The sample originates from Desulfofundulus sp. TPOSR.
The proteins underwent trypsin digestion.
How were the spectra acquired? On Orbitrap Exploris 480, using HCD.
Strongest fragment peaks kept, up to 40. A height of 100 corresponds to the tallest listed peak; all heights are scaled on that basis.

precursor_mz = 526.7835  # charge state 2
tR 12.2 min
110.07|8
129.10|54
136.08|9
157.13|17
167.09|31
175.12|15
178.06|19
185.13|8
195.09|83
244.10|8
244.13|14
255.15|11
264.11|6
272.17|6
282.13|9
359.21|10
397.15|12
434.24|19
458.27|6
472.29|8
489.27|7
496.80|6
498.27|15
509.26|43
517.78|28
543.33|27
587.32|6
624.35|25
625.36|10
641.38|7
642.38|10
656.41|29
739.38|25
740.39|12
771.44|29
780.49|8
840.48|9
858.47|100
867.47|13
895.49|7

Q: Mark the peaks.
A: y1+ at 175.12 | y2+ at 272.17 | y3+ at 359.21 | y4+ at 472.29 | y5+ at 543.33 | y6+ at 656.41 | y7+ at 771.44 | y8+ at 858.47 | y9++ at 498.27 | b2+ at 195.09 | b3+ at 282.13 | b4+ at 397.15 | y2-NH3+ at 255.15 | y9-H2O++ at 489.27 | b3-H2O+ at 264.11 | a2+ at 167.09 | precursor-H2O++ at 517.78 | internal IA-CO at 157.13 | internal IA at 185.13 | imm(H) at 110.07

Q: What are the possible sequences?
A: GHSDIALSPR - 99%

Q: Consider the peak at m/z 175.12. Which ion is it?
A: What appears at m/z 175.12 is y1+, namely the last residue (R), charge 1+.

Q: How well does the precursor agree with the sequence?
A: Theoretical m/z 526.7778; mass error +10.8 ppm.

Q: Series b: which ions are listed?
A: b2, b3 and b4.

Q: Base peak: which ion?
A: It is y8+ at m/z 858.47: the last 8 residues (SDIALSPR), charge 1+.